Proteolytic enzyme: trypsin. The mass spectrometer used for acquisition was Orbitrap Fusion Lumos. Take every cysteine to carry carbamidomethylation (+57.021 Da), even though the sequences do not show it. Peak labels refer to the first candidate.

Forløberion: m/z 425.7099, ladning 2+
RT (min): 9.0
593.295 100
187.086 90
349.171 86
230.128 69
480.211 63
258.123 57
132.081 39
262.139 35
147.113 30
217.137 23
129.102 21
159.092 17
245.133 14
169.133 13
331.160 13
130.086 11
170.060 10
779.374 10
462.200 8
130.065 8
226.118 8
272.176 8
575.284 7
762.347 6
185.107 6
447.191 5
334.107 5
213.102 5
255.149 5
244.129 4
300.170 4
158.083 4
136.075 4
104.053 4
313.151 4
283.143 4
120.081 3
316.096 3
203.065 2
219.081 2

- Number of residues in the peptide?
  7 amino acid residues.

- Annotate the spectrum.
  Imm-M (104.053), y1-18 (129.102), y1-17 (130.086), y1 (147.113), Imm-W (159.092), internal SD (203.065), internal LM-28 (217.137), internal MS (219.081), a2 (230.128), y2-18 (244.129), internal LM (245.133), b2 (258.123), y2 (262.139), internal WL-28 (272.176), internal WL (300.170), internal MSD-18 (316.096), y3-18 (331.160), internal MSD (334.107), y3 (349.171), internal LMSD (447.191), y4-18 (462.200), y4 (480.211), y5-18 (575.284), y5 (593.295), y6-17 (762.347), y6 (779.374)

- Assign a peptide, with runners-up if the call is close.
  {"AWLMSDK": "confident, 99%"}

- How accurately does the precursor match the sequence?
  Calculation gives m/z 425.7100, hence an error of -0.3 ppm.

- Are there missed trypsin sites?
  No.

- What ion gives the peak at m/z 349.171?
  The peak at m/z 349.171 is assigned to y3, which represents the last 3 residues (SDK), charge 1+.

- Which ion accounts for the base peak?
  The signal at m/z 593.295 is annotated y5: the last 5 residues (LMSDK), charge 1+.